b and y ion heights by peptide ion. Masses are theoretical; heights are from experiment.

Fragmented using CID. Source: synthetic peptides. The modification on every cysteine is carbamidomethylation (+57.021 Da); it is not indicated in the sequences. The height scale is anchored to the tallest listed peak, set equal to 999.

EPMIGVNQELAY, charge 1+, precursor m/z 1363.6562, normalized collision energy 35
```text
471.227:16 = b4
495.245:30 = y4
528.249:87 = b5
623.304:72 = y5
627.317:66 = b6
737.346:147 = y6
741.360:49 = b7
836.415:17 = y7
869.419:113 = b8
893.436:73 = y8
998.461:189 = b9
1006.520:151 = y9
1111.545:459 = b10
1137.561:96 = y10
1182.582:999 = b11
1234.614:29 = y11
```

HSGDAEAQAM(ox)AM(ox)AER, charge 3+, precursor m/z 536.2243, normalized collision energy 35
```text
152.584:1 = y2^2
175.119:151 = y1
199.077:2 = b4^2
225.098:14 = b2
261.621:20 = y4^2
282.120:1 = b3
297.139:85 = y5^2
299.117:57 = b6^2
304.162:217 = y2
334.635:772 = b7^2
370.657:336 = y6^2
375.199:467 = y3
397.147:80 = b4
398.665:323 = b8^2
406.175:861 = y7^2
434.183:877 = b9^2
468.184:117 = b5
470.205:454 = y8^2
505.723:406 = y9^2
507.701:845 = b10^2
522.234:408 = y4
543.219:185 = b11^2
570.245:21 = y10^2
593.271:842 = y5
597.226:999 = b6
605.763:5 = y11^2
616.737:397 = b12^2
652.256:460 = b13^2
663.277:2 = y12^2
668.263:439 = b7
691.787:16 = y13^2
716.777:821 = b14^2
735.303:14 = y14^2
740.307:959 = y6
796.322:514 = b8
811.344:934 = y7
867.359:181 = b9
939.402:102 = y8
1010.439:13 = y9
1014.395:51 = b10
1085.432:17 = b11
1232.467:2 = b12
```

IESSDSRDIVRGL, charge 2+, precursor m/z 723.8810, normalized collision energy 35
```text
243.134:30 = b2
330.166:7 = b3
345.224:43 = y3
388.183:1 = b7^2
417.198:3 = b4
444.293:107 = y4
458.272:999 = y8^2
502.238:11 = b9^2
515.786:38 = y9^2
532.225:32 = b5
551.772:12 = b10^2
557.377:465 = y5
559.302:44 = y10^2
602.818:727 = y11^2
619.257:6 = b6
629.823:186 = b11^2
658.334:458 = b12^2
667.339:725 = y12^2
672.404:155 = y6
775.358:45 = b7
828.505:12 = y7
890.385:474 = b8
915.537:39 = y8
1003.469:63 = b9
1030.564:4 = y9
1102.537:99 = b10
1117.596:2 = y10
1204.628:108 = y11
1315.660:1 = b12
1333.671:1 = y12
```

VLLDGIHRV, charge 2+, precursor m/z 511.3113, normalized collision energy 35
```text
213.160:387 = b2
262.669:3 = y4^2
274.187:175 = y2
291.180:87 = y5^2
326.244:71 = b3
348.693:66 = y6^2
405.235:999 = y7^2
411.246:450 = y3
441.271:195 = b4
452.772:708 = b8^2
461.777:844 = y8^2
498.292:62 = b5
524.330:81 = y4
581.352:624 = y5
611.376:58 = b6
696.379:612 = y6
748.435:123 = b7
809.463:722 = y7
904.536:12 = b8
922.547:21 = y8
```

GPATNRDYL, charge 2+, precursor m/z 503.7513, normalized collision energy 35
```text
155.081:101 = b2
226.119:201 = b3
295.165:206 = y2
299.159:41 = b6^2
327.166:105 = b4
356.672:32 = b7^2
391.196:13 = y6^2
410.192:39 = y3
426.714:74 = y7^2
438.204:999 = b8^2
441.209:25 = b5
475.241:218 = y8^2
566.293:96 = y4
597.310:146 = b6
680.336:424 = y5
712.337:344 = b7
781.384:678 = y6
852.421:372 = y7
875.401:334 = b8
```

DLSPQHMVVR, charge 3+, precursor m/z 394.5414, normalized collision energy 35
```text
175.119:13 = y1
187.132:4 = y3^2
229.118:179 = b2
252.652:6 = y4^2
274.187:9 = y2
316.150:81 = b3
321.181:8 = y5^2
339.664:2 = b6^2
373.256:13 = y3
385.211:151 = y6^2
405.184:1 = b7^2
413.203:6 = b4
433.737:310 = y7^2
477.253:999 = y8^2
504.253:7 = b9^2
504.296:7 = y4
533.795:4 = y9^2
541.262:6 = b5
641.355:18 = y5
678.321:1 = b6
769.414:1 = y6
809.361:1 = b7
866.466:1 = y7
```

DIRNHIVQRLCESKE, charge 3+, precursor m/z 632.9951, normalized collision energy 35
```text
182.097:5 = y3^2
229.118:12 = b2
250.135:7 = b4^2
276.155:57 = y2
318.664:47 = b5^2
363.187:144 = y3
375.206:124 = b6^2
383.176:16 = y6^2
385.219:32 = b3
424.741:84 = b7^2
461.227:35 = y7^2
492.230:47 = y4
499.262:60 = b4
525.256:43 = y8^2
566.820:172 = b9^2
574.790:484 = y9^2
623.362:914 = b10^2
636.321:96 = b5
652.261:46 = y5
703.378:124 = b11^2
749.405:75 = b6
756.883:53 = y12^2
765.345:39 = y6
767.899:999 = b12^2
811.415:580 = b13^2
834.934:51 = y13^2
848.474:41 = b7
875.462:674 = b14^2
891.476:33 = y14^2
921.446:32 = y7
976.532:12 = b8
1049.504:25 = y8
1132.633:7 = b9
1148.573:45 = y9
1261.657:4 = y10
```

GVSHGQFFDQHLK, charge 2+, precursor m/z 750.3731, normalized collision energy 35
```text
244.129:5 = b3
260.197:43 = y2
357.172:10 = b7^2
381.188:89 = b4
394.208:15 = y6^2
397.256:180 = y3
438.210:66 = b5
488.220:22 = b9^2
525.314:424 = y4
552.249:47 = b10^2
560.283:43 = y9^2
566.268:282 = b6
620.778:682 = b11^2
628.812:701 = y10^2
640.341:210 = y5
672.328:999 = y11^2
677.320:848 = b12^2
713.337:347 = b7
721.862:49 = y12^2
787.410:270 = y6
860.405:160 = b8
934.478:357 = y7
975.432:868 = b9
1062.537:161 = y8
1103.490:270 = b10
1119.558:900 = y9
1240.549:129 = b11
1256.617:49 = y10
1343.649:50 = y11
1353.633:71 = b12
```

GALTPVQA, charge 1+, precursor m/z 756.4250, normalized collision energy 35
```text
218.114:21 = y2
317.182:7 = y3
343.198:27 = b4
414.235:999 = y4
440.250:14 = b5
515.282:183 = y5
539.319:202 = b6
628.366:76 = y6
667.377:364 = b7
```

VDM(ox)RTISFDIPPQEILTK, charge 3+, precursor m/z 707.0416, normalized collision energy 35
```text
215.103:5 = b2
248.160:12 = y2
302.189:3 = y5^2
361.245:12 = y3
362.138:6 = b3
366.219:5 = y6^2
414.745:33 = y7^2
463.271:999 = y8^2
474.329:12 = y4
483.739:10 = b8^2
518.239:20 = b4
519.813:50 = y9^2
541.253:238 = b9^2
577.327:5 = y10^2
597.795:298 = b10^2
603.371:9 = y5
619.287:6 = b5
646.321:87 = b11^2
650.861:18 = y11^2
694.848:47 = b12^2
731.430:11 = y6
732.371:38 = b6
758.877:5 = b13^2
801.443:9 = y14^2
819.403:23 = b7
823.398:17 = b14^2
828.483:117 = y7
879.493:10 = y15^2
879.940:32 = b15^2
925.535:810 = y8
936.482:36 = b16^2
966.471:12 = b8
987.006:16 = b17^2
1010.525:7 = y17^2
1038.619:22 = y9
1081.498:87 = b9
1153.646:18 = y10
1194.582:338 = b10
1291.635:1 = b11
1300.715:2 = y11
1387.747:3 = y12
1388.688:1 = b12
```

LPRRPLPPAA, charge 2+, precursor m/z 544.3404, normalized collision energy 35
```text
161.092:23 = y2
211.144:57 = b2
258.145:177 = y3
310.703:21 = b5^2
355.198:999 = y4
361.221:17 = y7^2
367.245:93 = b3
415.772:42 = b7^2
439.272:199 = y8^2
464.298:197 = b8^2
487.798:163 = y9^2
499.817:784 = b9^2
523.346:142 = b4
565.334:16 = y6
620.399:3 = b5
721.436:125 = y7
733.483:136 = b6
830.536:16 = b7
877.537:3 = y8
927.589:31 = b8
974.589:7 = y9
```

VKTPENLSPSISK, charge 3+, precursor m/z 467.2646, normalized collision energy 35
```text
147.113:34 = y1
165.113:1 = b3^2
174.118:4 = y3^2
217.634:11 = y4^2
228.171:101 = b2
234.145:20 = y2
266.160:174 = y5^2
278.160:21 = b5^2
309.676:143 = y6^2
329.218:29 = b3
335.182:44 = b6^2
347.229:24 = y3
366.219:49 = y7^2
391.724:409 = b7^2
423.240:79 = y8^2
426.271:329 = b4
434.261:117 = y4
435.240:605 = b8^2
487.761:19 = y9^2
527.282:50 = b10^2
531.314:999 = y5
536.288:65 = y10^2
555.314:84 = b5
583.824:43 = b11^2
586.812:201 = y11^2
618.346:671 = y6
627.340:37 = b12^2
650.859:265 = y12^2
669.357:79 = b6
731.430:75 = y7
782.441:71 = b7
845.473:21 = y8
869.473:58 = b8
974.515:1 = y9
1071.568:1 = y10
```

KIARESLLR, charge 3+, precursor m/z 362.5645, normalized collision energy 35
```text
144.605:1 = y2^2
157.115:2 = b3^2
175.119:21 = y1
201.147:3 = y3^2
235.166:4 = b4^2
242.186:60 = b2
244.663:4 = y4^2
288.203:15 = y2
299.687:4 = b5^2
309.184:7 = y5^2
313.223:5 = b3
343.203:25 = b6^2
387.235:7 = y6^2
399.745:3 = b7^2
401.287:10 = y3
422.754:999 = y7^2
456.287:12 = b8^2
469.325:4 = b4
479.296:274 = y8^2
488.319:8 = y4
598.367:1 = b5
617.362:2 = y5
685.399:1 = b6
798.483:1 = b7
844.500:1 = y7
```

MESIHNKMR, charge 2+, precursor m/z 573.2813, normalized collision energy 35
```text
175.119:37 = y1
261.090:103 = b2
274.652:5 = y4^2
306.159:70 = y2
343.182:180 = y5^2
348.122:96 = b3
399.724:55 = y6^2
434.254:193 = y3
443.240:999 = y7^2
507.761:153 = y8^2
548.297:347 = y4
598.265:77 = b5
685.356:559 = y5
712.308:45 = b6
798.440:88 = y6
840.403:43 = b7
885.472:202 = y7
971.444:37 = b8
1014.515:27 = y8
```